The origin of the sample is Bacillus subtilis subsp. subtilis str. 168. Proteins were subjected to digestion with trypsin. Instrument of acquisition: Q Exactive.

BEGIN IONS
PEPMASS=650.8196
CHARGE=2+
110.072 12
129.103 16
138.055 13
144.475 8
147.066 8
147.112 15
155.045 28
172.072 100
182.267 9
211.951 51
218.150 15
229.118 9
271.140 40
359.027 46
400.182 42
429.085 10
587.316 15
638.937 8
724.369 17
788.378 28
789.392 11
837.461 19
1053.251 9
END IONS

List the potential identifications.
GNVEIHTNAM(+15.99)AK
Assignment confidence: 0.99
Could also be: none found

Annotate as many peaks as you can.
110.072,imm(H)
129.103,y1-H2O+
147.112,y1+
155.045,b2-NH3+
172.072,b2+
218.150,y2+
229.118,VE internal
271.140,b3+
400.182,b4+
587.316,y6-CH4SO+
724.369,y7-CH4SO+
788.378,y7+
837.461,y8-CH4SO+

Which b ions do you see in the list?
b2, b3 and b4.